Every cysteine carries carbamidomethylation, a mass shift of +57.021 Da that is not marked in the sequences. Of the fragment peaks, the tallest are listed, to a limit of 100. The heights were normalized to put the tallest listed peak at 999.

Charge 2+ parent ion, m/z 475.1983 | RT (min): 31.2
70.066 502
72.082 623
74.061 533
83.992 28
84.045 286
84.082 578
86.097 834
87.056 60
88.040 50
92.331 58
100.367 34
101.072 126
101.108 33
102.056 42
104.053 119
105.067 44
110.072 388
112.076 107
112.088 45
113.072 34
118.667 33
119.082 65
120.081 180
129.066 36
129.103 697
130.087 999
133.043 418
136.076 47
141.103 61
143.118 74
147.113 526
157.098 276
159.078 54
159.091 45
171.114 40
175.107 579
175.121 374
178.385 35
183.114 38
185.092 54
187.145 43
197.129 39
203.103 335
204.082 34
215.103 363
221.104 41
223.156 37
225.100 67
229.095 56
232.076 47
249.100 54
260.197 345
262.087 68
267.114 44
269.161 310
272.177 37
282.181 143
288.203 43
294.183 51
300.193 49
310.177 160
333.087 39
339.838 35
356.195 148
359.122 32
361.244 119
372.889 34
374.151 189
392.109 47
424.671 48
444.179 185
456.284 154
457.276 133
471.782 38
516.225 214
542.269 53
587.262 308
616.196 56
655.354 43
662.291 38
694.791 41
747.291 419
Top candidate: TTCACSHL
Posterior probability: 0.99
Calculated mass: 948.3793 Da
Error: +2.9 ppm
Explained intensity: 35%
Bonds covered: 6 of 7
Measured neutral mass: 948.382 Da
Residues the ladder does not order: H7-L8
Ions assigned: 74.061 a(1), 86.097 imm. L/I, 110.072 imm. H, 133.043 imm. C(cam), 175.107 a(2), 185.092 b(2)-H2O, 203.103 b(2), 269.161 y(2), 356.195 y(3), 374.151 y(6)++, 392.109 CAC internal, 424.671 y(7)++, 516.225 y(4), 587.262 y(5), 747.291 y(6)

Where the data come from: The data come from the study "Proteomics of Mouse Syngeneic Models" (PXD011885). The sample under study is from Mus musculus. The sample: strain: RENCA; tumor type: renal cancer; extract: membrane-enriched fraction. The protease used was trypsin. The spectra come from Q Exactive, and fragmentation was by HCD.